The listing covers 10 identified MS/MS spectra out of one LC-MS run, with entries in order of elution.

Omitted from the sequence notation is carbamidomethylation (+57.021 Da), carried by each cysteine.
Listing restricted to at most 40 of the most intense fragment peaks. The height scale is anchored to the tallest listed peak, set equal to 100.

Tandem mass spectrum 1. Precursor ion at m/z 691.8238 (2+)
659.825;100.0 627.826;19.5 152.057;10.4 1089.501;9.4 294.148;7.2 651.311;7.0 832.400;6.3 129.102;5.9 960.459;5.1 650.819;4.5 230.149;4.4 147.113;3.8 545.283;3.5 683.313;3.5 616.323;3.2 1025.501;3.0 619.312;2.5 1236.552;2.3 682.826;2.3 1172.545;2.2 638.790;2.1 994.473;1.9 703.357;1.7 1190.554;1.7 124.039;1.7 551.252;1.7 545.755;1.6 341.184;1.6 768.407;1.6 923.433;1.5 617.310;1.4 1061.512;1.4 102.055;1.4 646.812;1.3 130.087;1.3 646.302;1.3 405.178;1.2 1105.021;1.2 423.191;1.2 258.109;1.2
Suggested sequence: RAM[Oxidation]AVASEQEM[Oxidation]K 0.99
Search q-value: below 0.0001; Precursor neutral mass: 1381.633 Da
Peak identities:
- y1, 147.113
- y2, 294.148
- y3, 423.191
- y4, 551.252
- b5, 545.283
- b6, 616.323
- b7, 703.357
- b8, 832.400
- b9, 960.459
- b10, 1089.501
- b11, 1236.552
- y1-H2O, 129.102
- y1-NH3, 130.087
- y2-CH4SO, 230.149
- y3-H2O, 405.178
- b8-CH4SO, 768.407
- b10-CH4SO, 1025.501
- b11-CH4SO, 1172.545
- a10, 1061.512
- prec-CH4SO 2+, 659.825
- prec-H2O 2+, 682.826
- prec-NH3 2+, 683.313
- imm. E, 102.055

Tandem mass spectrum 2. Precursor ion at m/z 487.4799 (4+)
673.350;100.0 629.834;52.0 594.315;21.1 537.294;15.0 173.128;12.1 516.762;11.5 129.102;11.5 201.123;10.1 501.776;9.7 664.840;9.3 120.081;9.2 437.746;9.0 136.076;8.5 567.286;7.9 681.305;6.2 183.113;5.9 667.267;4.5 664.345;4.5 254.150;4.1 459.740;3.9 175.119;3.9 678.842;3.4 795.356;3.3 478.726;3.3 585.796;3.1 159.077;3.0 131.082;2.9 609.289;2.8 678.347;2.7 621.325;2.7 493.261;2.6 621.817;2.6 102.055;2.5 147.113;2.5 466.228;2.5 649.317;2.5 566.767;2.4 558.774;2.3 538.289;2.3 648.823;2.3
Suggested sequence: VHEGEDFTNADRGSKER 0.90
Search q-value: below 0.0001; Precursor neutral mass: 1945.890 Da
Peak identities:
- y1, 175.119
- y8 2+, 459.740
- y9 2+, 516.762
- y10 2+, 567.286
- b6, 667.267
- y10-NH3 2+, 558.774
- imm. E, 102.055
- imm. F, 120.081

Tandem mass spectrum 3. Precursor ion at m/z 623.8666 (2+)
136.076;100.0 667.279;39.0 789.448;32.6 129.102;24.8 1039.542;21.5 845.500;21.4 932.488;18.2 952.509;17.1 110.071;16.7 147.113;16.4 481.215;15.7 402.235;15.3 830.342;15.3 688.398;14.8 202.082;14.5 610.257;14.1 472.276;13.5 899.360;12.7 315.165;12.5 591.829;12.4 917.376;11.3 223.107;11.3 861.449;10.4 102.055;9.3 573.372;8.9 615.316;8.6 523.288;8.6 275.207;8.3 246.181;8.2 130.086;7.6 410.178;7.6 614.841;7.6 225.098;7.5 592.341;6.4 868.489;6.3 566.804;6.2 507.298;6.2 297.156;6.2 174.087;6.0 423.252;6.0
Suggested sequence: VIRPELHPASK 0.90
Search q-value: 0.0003; Precursor neutral mass: 1245.719 Da
Peak identities:
- y1, 147.113
- y4, 402.235
- b7, 845.500
- b7 2+, 423.252
- b9 2+, 507.298
- y1-H2O, 129.102
- y1-NH3, 130.086
- y8-NH3, 861.449
- imm. E, 102.055
- imm. H, 110.071

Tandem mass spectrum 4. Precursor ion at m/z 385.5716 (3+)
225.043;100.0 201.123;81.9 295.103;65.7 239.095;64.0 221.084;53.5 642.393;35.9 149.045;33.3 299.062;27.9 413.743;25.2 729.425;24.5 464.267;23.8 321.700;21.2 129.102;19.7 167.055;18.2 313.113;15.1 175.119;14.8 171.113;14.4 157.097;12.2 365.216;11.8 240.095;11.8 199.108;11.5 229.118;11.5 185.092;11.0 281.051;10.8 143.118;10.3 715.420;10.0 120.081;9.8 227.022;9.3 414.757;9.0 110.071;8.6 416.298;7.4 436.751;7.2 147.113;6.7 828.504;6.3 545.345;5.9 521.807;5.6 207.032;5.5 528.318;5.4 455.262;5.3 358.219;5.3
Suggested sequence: VAGVLGNQLKR 0.90
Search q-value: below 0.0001; Precursor neutral mass: 1153.693 Da
Peak identities:
- y1, 175.119
- y3, 416.298
- y6, 715.420
- y7, 828.504
- y7 2+, 414.757
- y10 2+, 528.318
- b2, 171.113
- a2, 143.118

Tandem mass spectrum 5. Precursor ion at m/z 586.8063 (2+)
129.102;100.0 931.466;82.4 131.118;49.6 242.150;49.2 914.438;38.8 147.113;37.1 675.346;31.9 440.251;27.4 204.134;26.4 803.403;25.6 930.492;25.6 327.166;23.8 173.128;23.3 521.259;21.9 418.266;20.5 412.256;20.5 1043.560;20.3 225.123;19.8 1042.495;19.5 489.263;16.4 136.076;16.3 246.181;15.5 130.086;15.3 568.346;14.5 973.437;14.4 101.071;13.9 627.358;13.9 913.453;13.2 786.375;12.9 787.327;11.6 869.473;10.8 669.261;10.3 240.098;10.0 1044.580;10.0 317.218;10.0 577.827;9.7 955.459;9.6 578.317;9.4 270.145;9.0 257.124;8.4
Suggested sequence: LQQQWNEVK 0.99
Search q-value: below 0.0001; Precursor neutral mass: 1171.598 Da
Peak identities:
- y1, 147.113
- y2, 246.181
- y4, 489.263
- y5, 675.346
- y6, 803.403
- y7, 931.466
- b2, 242.150
- y1-H2O, 129.102
- y1-NH3, 130.086
- y6-NH3, 786.375
- y7-H2O, 913.453
- y7-NH3, 914.438
- y8-NH3, 1042.495
- y8-H2O 2+, 521.259
- b2-NH3, 225.123
- int. QQ, 257.124
- imm. Q, 101.071

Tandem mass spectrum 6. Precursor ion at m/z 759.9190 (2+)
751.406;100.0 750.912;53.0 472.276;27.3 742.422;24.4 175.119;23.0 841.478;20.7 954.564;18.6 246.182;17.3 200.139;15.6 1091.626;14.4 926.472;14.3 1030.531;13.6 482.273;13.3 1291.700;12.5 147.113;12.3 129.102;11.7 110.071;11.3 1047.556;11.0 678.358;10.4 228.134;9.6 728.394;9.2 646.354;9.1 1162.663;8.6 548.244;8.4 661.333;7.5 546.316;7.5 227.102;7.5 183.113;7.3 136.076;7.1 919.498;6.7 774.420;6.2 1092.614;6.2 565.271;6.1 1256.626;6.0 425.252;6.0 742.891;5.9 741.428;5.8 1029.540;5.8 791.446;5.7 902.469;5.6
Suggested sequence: QVEAHLLQQPEVK 0.99
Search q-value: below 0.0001; Precursor neutral mass: 1517.823 Da
Peak identities:
- y1, 147.113
- y2, 246.182
- y4, 472.276
- y6, 728.394
- y7, 841.478
- y8, 954.564
- y9, 1091.626
- y9 2+, 546.316
- y10, 1162.663
- y11, 1291.700
- y11 2+, 646.354
- b2, 228.134
- b5, 565.271
- b6, 678.358
- b7, 791.446
- b8, 919.498
- b9, 1047.556
- y1-H2O, 129.102
- b5-NH3, 548.244
- b6-NH3, 661.333
- b7-NH3, 774.420
- b8-NH3, 902.469
- b9-H2O, 1029.540
- b9-NH3, 1030.531
- b11-NH3, 1256.626
- a2, 200.139
- prec-H2O 2+, 750.912
- prec-NH3 2+, 751.406
- int. PE, 227.102
- imm. H, 110.071

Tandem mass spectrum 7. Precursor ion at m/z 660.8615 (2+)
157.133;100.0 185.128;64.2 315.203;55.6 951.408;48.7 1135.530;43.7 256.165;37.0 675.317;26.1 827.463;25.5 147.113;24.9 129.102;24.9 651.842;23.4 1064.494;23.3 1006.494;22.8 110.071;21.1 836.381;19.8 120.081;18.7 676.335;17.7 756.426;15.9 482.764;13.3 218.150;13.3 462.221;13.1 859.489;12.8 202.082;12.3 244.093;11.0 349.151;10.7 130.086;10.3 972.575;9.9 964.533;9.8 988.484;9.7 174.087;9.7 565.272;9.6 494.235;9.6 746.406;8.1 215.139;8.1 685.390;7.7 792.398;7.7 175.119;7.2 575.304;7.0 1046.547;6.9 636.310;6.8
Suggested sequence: NSFLIDKLDQK 0.99
Precursor neutral mass: 1319.708 Da
Peak identities:
- y1, 147.113
- y6, 746.406
- y7, 859.489
- y8, 972.575
- b2, 202.082
- b3, 349.151
- b9, 1046.547
- y1-H2O, 129.102
- y1-NH3, 130.086
- a2, 174.087
- imm. F, 120.081
Probable co-eluting peptide: AIALDCTIDEAK [z=2] - b2 185.128, y2 218.150, b3 256.165, y4 462.221, y5 575.304, y7 836.381, y8 951.408, y9 1064.494, y10 1135.530

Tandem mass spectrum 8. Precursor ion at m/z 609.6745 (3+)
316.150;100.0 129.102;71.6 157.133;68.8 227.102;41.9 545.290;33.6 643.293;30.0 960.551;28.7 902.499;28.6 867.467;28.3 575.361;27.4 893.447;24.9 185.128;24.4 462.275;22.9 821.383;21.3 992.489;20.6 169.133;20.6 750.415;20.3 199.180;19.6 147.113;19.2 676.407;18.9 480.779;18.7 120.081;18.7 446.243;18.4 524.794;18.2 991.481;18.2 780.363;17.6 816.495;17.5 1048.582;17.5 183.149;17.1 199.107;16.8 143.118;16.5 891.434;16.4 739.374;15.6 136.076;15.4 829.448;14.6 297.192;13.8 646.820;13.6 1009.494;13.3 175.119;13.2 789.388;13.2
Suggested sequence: VERPGEAKPLDFTIVR 0.90
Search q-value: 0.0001; Precursor neutral mass: 1826.002 Da
Peak identities:
- y1, 175.119
- y6, 750.415
- y8, 960.551
- y8 2+, 480.779
- b7, 739.374
- b8, 867.467
- imm. F, 120.081

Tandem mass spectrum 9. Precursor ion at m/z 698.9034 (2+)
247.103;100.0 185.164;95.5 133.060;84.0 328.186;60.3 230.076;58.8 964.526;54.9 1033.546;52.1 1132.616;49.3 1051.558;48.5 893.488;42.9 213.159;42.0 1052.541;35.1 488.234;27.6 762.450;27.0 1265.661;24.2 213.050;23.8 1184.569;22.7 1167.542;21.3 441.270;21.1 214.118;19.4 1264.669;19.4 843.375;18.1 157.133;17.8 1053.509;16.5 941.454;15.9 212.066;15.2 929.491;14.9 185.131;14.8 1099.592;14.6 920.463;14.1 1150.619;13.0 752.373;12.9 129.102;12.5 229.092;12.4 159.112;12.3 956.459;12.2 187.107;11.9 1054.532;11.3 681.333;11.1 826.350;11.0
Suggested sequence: AILGITNLLPEDK 0.90
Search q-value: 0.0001; Precursor neutral mass: 1395.792 Da
Peak identities:
- y4, 488.234
- y8, 929.491
- y10, 1099.592
- b2, 185.131
- y1-H2O, 129.102
- a2, 157.133
Probable co-eluting peptide: VLDLIAHMASVNN [z=2] - y1 133.060, b2 213.159, y2 247.103, b3 328.186, b4 441.270, b7 762.450, y8 843.375, b8 893.488, y9 956.459, b9 964.526, b10 1051.558, y11 1184.569, b12 1264.669

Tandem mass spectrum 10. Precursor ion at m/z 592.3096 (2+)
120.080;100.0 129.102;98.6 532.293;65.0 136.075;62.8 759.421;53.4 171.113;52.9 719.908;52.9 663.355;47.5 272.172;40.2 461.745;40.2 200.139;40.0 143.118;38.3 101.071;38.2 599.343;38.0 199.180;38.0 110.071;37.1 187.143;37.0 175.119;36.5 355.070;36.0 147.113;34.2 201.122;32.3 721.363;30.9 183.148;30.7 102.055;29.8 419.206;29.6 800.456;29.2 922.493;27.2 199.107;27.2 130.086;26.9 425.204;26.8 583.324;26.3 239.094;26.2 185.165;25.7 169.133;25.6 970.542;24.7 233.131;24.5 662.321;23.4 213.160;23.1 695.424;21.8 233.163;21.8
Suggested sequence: [Gln->pyro-Glu]-QDVVNILM[Oxidation]PR 0.99
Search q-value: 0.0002; Precursor neutral mass: 1182.605 Da
Peak identities:
- y1, 175.119
- y2, 272.172
- y3, 419.206
- y4, 532.293
- y6, 759.421
- b4, 425.204
- y6-CH4SO, 695.424
- imm. Q, 101.071

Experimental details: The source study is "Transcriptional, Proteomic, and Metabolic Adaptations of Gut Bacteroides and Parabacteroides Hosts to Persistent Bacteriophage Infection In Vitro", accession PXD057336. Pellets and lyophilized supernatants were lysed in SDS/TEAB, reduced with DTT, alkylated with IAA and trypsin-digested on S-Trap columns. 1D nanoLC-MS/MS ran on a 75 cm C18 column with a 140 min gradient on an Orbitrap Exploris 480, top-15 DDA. Protease for the digest: trypsin. Mass spectrometer: Orbitrap Exploris 480. Fragmentation method: HCD.